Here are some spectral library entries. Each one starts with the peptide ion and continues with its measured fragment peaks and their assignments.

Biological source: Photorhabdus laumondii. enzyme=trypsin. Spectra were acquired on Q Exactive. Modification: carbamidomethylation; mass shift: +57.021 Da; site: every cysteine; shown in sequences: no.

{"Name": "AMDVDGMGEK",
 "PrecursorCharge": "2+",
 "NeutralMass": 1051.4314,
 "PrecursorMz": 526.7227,
 "peaks": {"82.066": 1,"84.081": [11, "imm. K-NH3"],"86.097": 14,"102.056": [3, "imm. E"],"104.053": [15, "imm. M"],"110.072": 13,"127.087": 100,"129.103": [61, "y1-H2O"],"130.086": [3, "y1-NH3"],"136.076": 2,"147.113": [9, "y1"],"155.082": 2,"175.090": [99, "a2"],"175.119": 5,"183.149": 1,"185.165": 2,"186.059": 2,"186.088": 1,"187.108": [8, "int. DV-CO"],"201.123": 1,"203.085": [29, "b2"],"215.103": [5, "int. DV"],"219.080": [1, "int. MD-CO"],"228.171": 6,"240.136": 2,"246.127": 1,"247.075": [12, "int. MD"],"255.062": 1,"258.145": [4, "y2-H2O"],"276.155": [3, "y2"],"286.139": 3,"318.112": [25, "b3"],"333.178": [16, "y3"],"338.183": 27,"338.221": 1,"357.214": 4,"361.116": [1, "int. DGMG"],"375.135": [1, "int. GMGE"],"387.151": [4, "int. DVDG"],"389.185": [3, "a4"],"417.181": [1, "b4"],"442.197": 2,"453.207": 3,"464.218": [4, "y4"],"469.226": 3,"477.740": 14,"479.741": 1,"521.240": [23, "y5"],"566.293": 4,"617.296": 1,"618.254": [1, "y6-H2O"],"636.266": [30, "y6"],"651.376": 1,"697.335": 11,"704.257": 1,"735.336": [21, "y7"],"769.460": 1,"808.359": 3,"815.444": 1,"826.378": 32,"832.346": [3, "y8-H2O"],"850.361": [79, "y8"],"954.466": 1,"981.402": [5, "y9"]}}
Chance of being right: 99%

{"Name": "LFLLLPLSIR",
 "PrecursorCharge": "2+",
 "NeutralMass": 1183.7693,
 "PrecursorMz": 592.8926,
 "peaks": {"86.097": [50, "imm. L/I"],"104.053": 1,"110.072": 1,"120.081": [31, "imm. F"],"129.102": 1,"136.076": 2,"157.133": 1,"175.119": [8, "y1"],"183.150": [1, "int. LP-CO"],"199.181": [9, "int. LL-CO"],"211.145": [2, "int. LP"],"227.176": [17, "int. LL"],"233.165": [61, "a2"],"261.160": [77, "b2"],"288.203": [2, "y2"],"293.190": [7, "y5^2"],"295.239": 1,"298.175": [1, "int. PLS"],"329.223": 5,"340.260": [8, "int. LLL"],"349.732": [4, "y6^2"],"355.071": 4,"358.211": [2, "y3-NH3"],"374.244": [49, "b3"],"442.306": 4,"446.272": 2,"459.333": [7, "a4"],"478.970": 2,"487.328": [11, "b4"],"555.392": 1,"559.358": 2,"568.345": [6, "y5-NH3"],"572.415": [2, "a5"],"585.373": [100, "y5"],"600.413": [1, "b5"],"630.393": 3,"681.434": [2, "y6-NH3"],"698.457": [49, "y6"],"811.541": [48, "y7"],"924.625": [51, "y8"],"1071.695": [4, "y9"]}}
Chance of being right: 99%

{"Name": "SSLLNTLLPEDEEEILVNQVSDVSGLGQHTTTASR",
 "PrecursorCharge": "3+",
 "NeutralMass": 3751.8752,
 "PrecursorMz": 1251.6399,
 "peaks": {"262.151": [5, "y2"],"270.145": [22, "b3-H2O"],"288.156": [19, "b3"],"311.172": [6, "int. LNT-H2O"],"329.183": [8, "int. LNT"],"401.240": [8, "b4"],"434.237": [5, "y4"],"442.267": [7, "int. LLNT"],"535.284": [7, "y5"],"580.309": 7,"581.297": 7,"597.360": 4,"598.317": [12, "b6-H2O"],"599.311": [10, "b6-H2O isotope"],"600.215": [5, "int. PEDEE"],"616.330": [11, "b6"],"636.332": [8, "y6"],"666.383": 4,"684.396": 6,"693.394": 9,"694.382": 13,"701.417": [4, "a7"],"711.404": [21, "b7-H2O"],"712.394": [20, "b7-NH3"],"729.258": [12, "int. PEDEEE"],"729.414": [11, "b7"],"773.391": [9, "y7"],"806.477": 4,"807.467": 7,"824.485": [12, "b8-H2O"],"825.477": [19, "b8-NH3"],"842.341": 16,"842.499": [8, "b8"],"929.457": [5, "y18^2"],"955.427": 17,"958.470": [14, "y9"],"1035.532": [4, "y20^2"],"1054.494": 10,"1068.509": 4,"1128.578": [9, "y11"],"1168.559": 4,"1215.609": [16, "y12"],"1285.644": [6, "y24^2"],"1296.601": 4,"1314.681": [16, "y13"],"1343.655": 6,"1396.662": 4,"1429.701": [6, "y14"],"1447.196": [10, "y27-H2O^2"],"1447.695": [19, "y27-NH3^2"],"1456.202": [100, "y27^2"],"1504.240": [8, "y28-NH3^2"],"1512.745": [32, "y28^2"],"1516.737": [21, "y15"],"1569.288": [11, "y29^2"],"1597.737": 5,"1615.809": [9, "y16"],"1619.816": [6, "y30^2"],"1620.311": [13, "y30^2 isotope"],"1676.830": [7, "y31^2"],"1743.861": [6, "y17"],"1857.908": [22, "y18"],"1956.986": [11, "y19"],"2070.072": [11, "y20"]}}
Chance of being right: 99%

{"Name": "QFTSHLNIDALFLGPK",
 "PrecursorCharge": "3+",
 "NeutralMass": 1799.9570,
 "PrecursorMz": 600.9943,
 "peaks": {"129.103": [4, "y1-H2O"],"147.113": [4, "y1"],"158.100": 21,"185.165": 3,"200.140": 4,"201.124": 3,"203.121": 100,"225.098": 3,"226.155": [3, "y2-H2O"],"228.134": 5,"229.119": 8,"230.129": 3,"231.116": 55,"244.166": [10, "y2"],"248.139": [6, "a2"],"276.156": 3,"278.138": 8,"292.135": [11, "b5-H2O^2"],"301.187": [25, "y3"],"326.146": [3, "int. TSH"],"342.203": 10,"344.203": 4,"348.678": [5, "b6-H2O^2"],"360.157": [4, "b3-NH3"],"386.204": 6,"387.187": 7,"404.214": 9,"405.698": [18, "b7-H2O^2"],"406.694": 3,"414.271": [14, "y4"],"455.287": 8,"459.226": 5,"517.300": 19,"519.755": [4, "b9-H2O^2"],"553.274": 3,"555.271": [9, "b10-H2O^2"],"556.257": 4,"561.340": [22, "y5"],"566.235": 4,"583.264": [9, "b5-H2O"],"584.250": [10, "b5-NH3"],"589.313": 4,"594.990": [6, "precursor-H2O^3"],"630.381": 14,"669.388": [4, "y12^2"],"674.425": [13, "y6"],"692.394": 5,"697.330": [9, "b6-NH3"],"743.467": 17,"745.462": [20, "y7"],"811.374": [20, "b7-NH3"],"836.956": [3, "y15^2"],"842.477": [3, "y8-H2O"],"858.494": 35,"860.488": [28, "y8"],"870.476": 3,"920.524": 4,"924.459": [4, "b8-NH3"],"971.578": 68,"1039.480": [6, "b9-NH3"],"1070.642": 7,"1087.617": [10, "y10"],"1110.520": [5, "b10-NH3"],"1200.698": [4, "y11"]}}
Chance of being right: 99%